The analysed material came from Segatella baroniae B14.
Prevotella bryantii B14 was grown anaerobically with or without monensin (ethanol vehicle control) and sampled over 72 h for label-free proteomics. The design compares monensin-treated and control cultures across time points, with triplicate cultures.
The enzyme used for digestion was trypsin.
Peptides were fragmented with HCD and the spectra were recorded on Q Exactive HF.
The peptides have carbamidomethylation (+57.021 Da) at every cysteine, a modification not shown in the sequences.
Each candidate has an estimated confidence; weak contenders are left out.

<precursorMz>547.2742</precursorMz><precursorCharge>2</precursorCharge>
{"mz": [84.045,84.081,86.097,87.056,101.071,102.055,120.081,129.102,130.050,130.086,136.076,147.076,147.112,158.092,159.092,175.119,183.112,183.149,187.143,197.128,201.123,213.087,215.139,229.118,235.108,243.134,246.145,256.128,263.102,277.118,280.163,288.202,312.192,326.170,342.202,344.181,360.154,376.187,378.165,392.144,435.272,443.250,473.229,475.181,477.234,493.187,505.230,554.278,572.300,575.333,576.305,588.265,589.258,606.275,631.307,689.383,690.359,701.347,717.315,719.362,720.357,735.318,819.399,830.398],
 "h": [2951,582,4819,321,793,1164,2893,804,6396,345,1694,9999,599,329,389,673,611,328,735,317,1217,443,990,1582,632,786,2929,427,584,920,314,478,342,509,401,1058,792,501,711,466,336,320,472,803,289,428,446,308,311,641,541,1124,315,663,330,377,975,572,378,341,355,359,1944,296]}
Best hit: LDFETLEVQ - confident
PTMs: none
Molecular formula: C49H76N10O18
Monoisotopic mass: 1092.5339 Da
Bond coverage: 7 of 8
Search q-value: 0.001
Order taken from the database: L1-D2
Annotated peaks: 84.045 -> imm. E-H2O | 86.097 -> imm. L/I | 101.071 -> imm. Q | 102.055 -> imm. E | 120.081 -> imm. F | 130.050 -> y1-NH3 | 147.076 -> y1 | 187.143 -> internal TL-CO | 197.128 -> internal TL-H2O | 201.123 -> a2 | 215.139 -> internal TL | 229.118 -> b2 | 235.108 -> internal DF-CO | 243.134 -> internal LE | 246.145 -> y2 | 263.102 -> internal DF | 277.118 -> internal FE | 326.170 -> internal ETL-H2O | 342.202 -> internal LEV | 344.181 -> internal ETL | 360.154 -> internal FET-H2O | 376.187 -> b3 | 378.165 -> internal FET | 392.144 -> internal DFE | 443.250 -> internal TLEV | 477.234 -> a4 | 505.230 -> b4 | 588.265 -> b5-H2O | 606.275 -> b5 | 701.347 -> b6-H2O | 719.362 -> b6 | 830.398 -> b7-H2O